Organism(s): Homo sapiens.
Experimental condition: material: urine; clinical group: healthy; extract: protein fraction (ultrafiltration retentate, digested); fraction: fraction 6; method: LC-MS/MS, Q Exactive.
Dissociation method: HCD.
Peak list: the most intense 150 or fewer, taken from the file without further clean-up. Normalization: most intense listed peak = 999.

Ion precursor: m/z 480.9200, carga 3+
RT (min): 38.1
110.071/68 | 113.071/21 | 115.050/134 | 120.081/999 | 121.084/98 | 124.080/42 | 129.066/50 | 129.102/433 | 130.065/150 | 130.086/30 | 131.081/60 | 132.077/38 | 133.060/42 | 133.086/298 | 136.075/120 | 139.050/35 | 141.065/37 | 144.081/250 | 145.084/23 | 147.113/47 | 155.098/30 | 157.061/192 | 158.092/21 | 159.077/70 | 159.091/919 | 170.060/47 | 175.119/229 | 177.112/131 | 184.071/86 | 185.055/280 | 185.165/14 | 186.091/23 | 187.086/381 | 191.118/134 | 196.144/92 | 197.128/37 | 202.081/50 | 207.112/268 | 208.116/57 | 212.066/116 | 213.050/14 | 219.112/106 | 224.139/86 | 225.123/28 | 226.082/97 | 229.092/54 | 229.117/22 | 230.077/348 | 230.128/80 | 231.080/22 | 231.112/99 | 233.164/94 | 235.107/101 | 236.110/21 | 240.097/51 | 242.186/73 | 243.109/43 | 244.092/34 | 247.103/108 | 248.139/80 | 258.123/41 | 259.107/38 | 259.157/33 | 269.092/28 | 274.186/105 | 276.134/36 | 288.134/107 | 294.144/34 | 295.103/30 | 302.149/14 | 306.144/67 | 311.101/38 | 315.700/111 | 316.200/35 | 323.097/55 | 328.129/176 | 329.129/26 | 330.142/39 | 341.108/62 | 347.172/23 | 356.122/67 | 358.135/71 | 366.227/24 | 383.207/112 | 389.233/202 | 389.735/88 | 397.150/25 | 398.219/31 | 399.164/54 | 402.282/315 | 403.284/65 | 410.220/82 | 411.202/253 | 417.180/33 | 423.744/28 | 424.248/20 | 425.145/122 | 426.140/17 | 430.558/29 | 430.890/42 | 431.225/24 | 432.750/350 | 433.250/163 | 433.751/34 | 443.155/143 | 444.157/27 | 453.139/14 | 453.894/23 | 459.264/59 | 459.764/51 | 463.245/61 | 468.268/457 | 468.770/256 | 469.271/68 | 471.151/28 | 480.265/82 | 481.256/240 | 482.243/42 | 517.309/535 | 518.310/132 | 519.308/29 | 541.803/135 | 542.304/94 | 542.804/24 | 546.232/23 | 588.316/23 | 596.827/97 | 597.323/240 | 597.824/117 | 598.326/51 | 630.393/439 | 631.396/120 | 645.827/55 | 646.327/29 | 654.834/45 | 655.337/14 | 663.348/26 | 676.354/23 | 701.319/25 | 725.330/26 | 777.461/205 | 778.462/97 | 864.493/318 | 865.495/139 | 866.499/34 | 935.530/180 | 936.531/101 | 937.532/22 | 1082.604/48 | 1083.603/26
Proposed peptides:
#1 N[Deamidated]DKFASFIDKVR | favoured, 75%
#2 NDKFASFIDKVR selected as M+1 | outside chance, 25%
Protein's organism: Homo sapiens
What each peak is (top candidate):
* 120.081 = imm F
* 121.084 = imm F isotope
* 158.092 = y1-NH3
* 175.119 = y1
* 213.050 = b2-H2O
* 259.157 = y4++
* 274.186 = y2
* 288.134 = int. FAS-H2O
* 306.144 = int. FAS
* 315.700 = y5++
* 316.200 = y5++ isotope
* 389.233 = y6++
* 389.735 = y6++ isotope
* 402.282 = y3
* 403.284 = y3 isotope
* 423.744 = y7-H2O++
* 424.248 = y7-H2O++ isotope
* 432.750 = y7++
* 433.250 = y7++ isotope
* 433.751 = y7++ 2nd isotope
* 459.264 = y8-H2O++
* 459.764 = y8-H2O++ isotope
* 468.268 = y8++
* 468.770 = y8++ isotope
* 469.271 = y8++ 2nd isotope
* 517.309 = y4
* 518.310 = y4 isotope
* 541.803 = y9++
* 542.304 = y9++ isotope
* 542.804 = y9++ 2nd isotope
* 630.393 = y5
* 631.396 = y5 isotope
* 777.461 = y6
* 778.462 = y6 isotope
* 864.493 = y7
* 865.495 = y7 isotope
* 866.499 = y7 2nd isotope
* 935.530 = y8
* 936.531 = y8 isotope
* 937.532 = y8 2nd isotope
* 1082.604 = y9
* 1083.603 = y9 isotope